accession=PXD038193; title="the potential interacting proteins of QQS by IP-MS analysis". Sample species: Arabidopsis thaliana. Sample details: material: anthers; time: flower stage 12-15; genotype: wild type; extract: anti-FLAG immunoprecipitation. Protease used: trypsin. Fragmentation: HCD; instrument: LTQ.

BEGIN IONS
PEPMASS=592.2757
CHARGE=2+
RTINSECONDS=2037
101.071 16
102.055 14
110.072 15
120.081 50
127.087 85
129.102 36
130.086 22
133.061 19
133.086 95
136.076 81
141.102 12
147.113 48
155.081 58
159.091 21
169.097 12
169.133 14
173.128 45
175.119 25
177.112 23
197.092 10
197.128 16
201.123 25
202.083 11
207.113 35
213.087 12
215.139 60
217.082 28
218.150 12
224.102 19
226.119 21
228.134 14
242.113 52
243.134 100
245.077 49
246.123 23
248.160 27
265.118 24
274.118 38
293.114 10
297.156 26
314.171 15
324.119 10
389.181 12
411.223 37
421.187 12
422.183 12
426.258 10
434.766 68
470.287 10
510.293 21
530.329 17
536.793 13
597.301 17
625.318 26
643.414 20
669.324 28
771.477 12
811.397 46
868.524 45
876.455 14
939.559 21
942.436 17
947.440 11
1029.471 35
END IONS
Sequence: GPSMWDVYTK (secure, 99%)
Modified residues: none | Molecular formula: C54H78N12O16S | Precursor error: -0.9 ppm | Explained intensity: 35% | Measured neutral mass: 1182.537 Da
Peak annotations:
m/z 127.09: a2
m/z 129.10: y1-18
m/z 130.09: y1-17
m/z 136.08: imm. Y
m/z 147.11: y1
m/z 155.08: b2
m/z 159.09: imm. W
m/z 224.10: b3-18
m/z 242.11: b3
m/z 248.16: y2
m/z 411.22: y3
m/z 510.29: y4
m/z 625.32: y5
m/z 811.40: y6
m/z 942.44: y7
m/z 1029.47: y8